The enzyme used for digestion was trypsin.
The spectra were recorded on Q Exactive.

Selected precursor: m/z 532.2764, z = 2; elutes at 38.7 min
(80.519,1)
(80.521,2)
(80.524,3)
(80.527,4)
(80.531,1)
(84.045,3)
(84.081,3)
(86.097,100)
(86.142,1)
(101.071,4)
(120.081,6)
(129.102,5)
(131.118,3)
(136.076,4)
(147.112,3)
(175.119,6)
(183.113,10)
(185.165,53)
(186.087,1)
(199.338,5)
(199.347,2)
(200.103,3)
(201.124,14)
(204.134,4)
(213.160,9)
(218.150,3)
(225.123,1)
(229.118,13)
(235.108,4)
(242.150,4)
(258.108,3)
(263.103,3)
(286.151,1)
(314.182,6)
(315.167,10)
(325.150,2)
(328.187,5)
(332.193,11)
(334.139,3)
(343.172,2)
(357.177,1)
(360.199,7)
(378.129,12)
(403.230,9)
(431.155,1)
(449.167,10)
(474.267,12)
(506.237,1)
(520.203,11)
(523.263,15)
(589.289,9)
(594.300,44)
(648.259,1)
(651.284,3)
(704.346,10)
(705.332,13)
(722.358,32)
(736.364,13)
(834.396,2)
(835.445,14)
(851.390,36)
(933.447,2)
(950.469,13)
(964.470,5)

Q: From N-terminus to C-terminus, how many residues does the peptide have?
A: Number of residues: 10.

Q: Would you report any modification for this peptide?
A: No modifications to list.

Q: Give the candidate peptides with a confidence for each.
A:
1. VIDFDAAQGK (0.99)

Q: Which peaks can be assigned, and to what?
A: 147.112 -> y1, 204.134 -> y2, 332.193 -> y3, 403.230 -> y4, 474.267 -> y5, 589.289 -> y6, 736.364 -> y7, 851.390 -> y8, 964.470 -> y9, 213.160 -> b2, 328.187 -> b3, 129.102 -> y1-H2O, 314.182 -> y3-H2O, 315.167 -> y3-NH3, 185.165 -> a2, 186.087 -> int(QG), 200.103 -> int(AQ), 201.124 -> int(ID-CO), 229.118 -> int(ID), 235.108 -> int(DF-CO), 258.108 -> int(DAA), 263.103 -> int(DF), 334.139 -> int(FDA), 378.129 -> int(DFD), 449.167 -> int(DFDA), 84.045 -> imm(Q-NH3), 84.081 -> imm(K-NH3), 86.097 -> imm(L/I), 101.071 -> imm(Q), 120.081 -> imm(F)

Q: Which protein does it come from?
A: Aminopeptidase (FUT82_05880, A0A0B7GV72, Treponema phagedenis), residues 287 to 296.